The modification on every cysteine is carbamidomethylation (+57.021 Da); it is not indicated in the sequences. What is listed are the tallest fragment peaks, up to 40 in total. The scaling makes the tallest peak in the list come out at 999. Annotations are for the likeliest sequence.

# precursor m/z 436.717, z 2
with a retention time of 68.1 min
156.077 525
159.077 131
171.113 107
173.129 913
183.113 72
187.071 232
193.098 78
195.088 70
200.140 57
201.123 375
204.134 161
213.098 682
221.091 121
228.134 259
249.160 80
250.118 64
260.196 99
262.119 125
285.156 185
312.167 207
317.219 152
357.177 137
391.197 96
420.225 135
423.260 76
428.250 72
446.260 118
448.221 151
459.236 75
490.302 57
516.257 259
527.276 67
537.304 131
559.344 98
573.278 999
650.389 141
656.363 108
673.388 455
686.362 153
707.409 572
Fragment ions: {"156.08": "y1 +H", "213.10": "y2 +G", "312.17": "y3 +V", "459.24": "y4 +F", "516.26": "y5 +G", "573.28": "y6 +G", "686.36": "y7 +I", "187.07": "b2 +AD", "357.18": "b4 +IG", "195.09": "y2-H2O", "159.08": "a2", "228.13": "int IGG", "262.12": "int GGF"}
Suggested sequence: ADIGGFVGH 0.99
Elemental formula: C39H57N11O12; Protein's organism: Aquifex aeolicus; Termini: one end was not made by the enzyme; Order not shown by the fragments: A1-D2

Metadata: The origin of the sample is Aquifex aeolicus. The sample: strain: VF5; material: cells; medium: SME mineral medium with thiosulfate under H2/CO2; time: late exponential phase; extract: total protein extract (5% SDS), S-Trap digestion. The proteins had been digested by trypsin. Tandem mass spectra were obtained on Q Exactive by means of HCD fragmentation.